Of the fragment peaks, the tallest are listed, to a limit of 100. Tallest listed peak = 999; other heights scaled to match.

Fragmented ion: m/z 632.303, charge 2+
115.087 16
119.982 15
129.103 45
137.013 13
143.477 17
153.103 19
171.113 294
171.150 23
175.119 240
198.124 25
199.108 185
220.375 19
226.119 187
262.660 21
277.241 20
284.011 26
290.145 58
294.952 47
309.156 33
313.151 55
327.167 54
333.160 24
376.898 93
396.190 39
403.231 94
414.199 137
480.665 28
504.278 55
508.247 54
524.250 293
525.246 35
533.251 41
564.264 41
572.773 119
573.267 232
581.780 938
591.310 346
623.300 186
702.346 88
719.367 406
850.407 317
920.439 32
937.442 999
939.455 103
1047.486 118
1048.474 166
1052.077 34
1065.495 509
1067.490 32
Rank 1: TPQSMQSTLDR (firm)
Mods: none | Explained intensity: 89% | Bond coverage: 10 of 10 | Source protein: DNA helicase MCM8 (MCM8, Q9UJA3) | Residues: 61-71 | Taxon: Homo sapiens | Stretches of unproven order: none
Peak annotations: 171.113 -> a2+; 175.119 -> y1+; 198.124 -> internal-PQ-CO; 199.108 -> b2+; 226.119 -> internal-PQ; 290.145 -> y2+; 309.156 -> b3-H2O+; 313.151 -> internal-PQS; 327.167 -> b3+; 396.190 -> b4-H2O+; 403.231 -> y3+; 414.199 -> b4+; 504.278 -> y4+; 524.250 -> y9-H2O++; 533.251 -> y9++; 572.773 -> y10-H2O++; 573.267 -> y10-NH3++; 581.780 -> y10++; 591.310 -> y5+; 623.300 -> precursor-H2O++; 702.346 -> y6-NH3+; 719.367 -> y6+; 850.407 -> y7+; 937.442 -> y8+; 1047.486 -> y9-H2O+; 1048.474 -> y9-NH3+; 1065.495 -> y9+

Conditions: The sample comes from Homo sapiens. The protein sample was treated with trypsin for digestion. The fragmentation method was HCD.